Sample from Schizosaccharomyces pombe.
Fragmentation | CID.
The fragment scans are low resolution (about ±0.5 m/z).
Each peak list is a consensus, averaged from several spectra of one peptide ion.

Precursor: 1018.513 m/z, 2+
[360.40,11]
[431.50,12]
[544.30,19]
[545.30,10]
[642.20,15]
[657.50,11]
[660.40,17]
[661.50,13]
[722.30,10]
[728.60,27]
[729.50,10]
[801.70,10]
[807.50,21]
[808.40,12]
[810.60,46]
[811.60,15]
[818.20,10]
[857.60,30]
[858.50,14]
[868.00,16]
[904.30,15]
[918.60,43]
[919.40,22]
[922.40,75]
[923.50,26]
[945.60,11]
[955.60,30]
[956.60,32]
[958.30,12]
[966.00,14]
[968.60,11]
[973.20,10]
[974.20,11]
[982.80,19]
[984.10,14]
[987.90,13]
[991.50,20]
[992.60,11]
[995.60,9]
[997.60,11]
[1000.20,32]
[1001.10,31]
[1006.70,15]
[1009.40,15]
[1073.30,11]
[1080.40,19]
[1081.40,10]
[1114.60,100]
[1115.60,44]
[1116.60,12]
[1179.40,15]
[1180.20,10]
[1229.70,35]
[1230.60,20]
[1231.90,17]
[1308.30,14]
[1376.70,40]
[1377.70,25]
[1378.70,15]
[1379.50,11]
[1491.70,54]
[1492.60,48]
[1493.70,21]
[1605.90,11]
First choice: AETDKDFDSAVEAIIAAAAK (very strong)
Mods: none; Molecular formula: C88H142N22O33; Cleavages seen: 15 of 19; Taxon: Schizosaccharomyces pombe
Matched peaks: 1114.60 = y12, 922.40 = b8, 1491.70 = y15, 810.60 = y16²⁺, 1115.60 = y12 isotope, 918.60 = y18²⁺, 1376.70 = y14, 1229.70 = y13, 956.60 = y10, 857.60 = y9, 728.60 = y8, 923.50 = b8 isotope, 1377.70 = y14 isotope, 1230.60 = y13 isotope, 1080.40 = b10, 544.30 = y6, 660.40 = b6, 868.00 = y17²⁺, 642.20 = b6-H2O, 904.30 = b8-H2O, 1179.40 = b11, 1009.40 = b9, 858.50 = y9 isotope, 945.60 = b19²⁺, 1605.90 = b15, 657.50 = y7, 1081.40 = b10 isotope, 729.50 = y8 isotope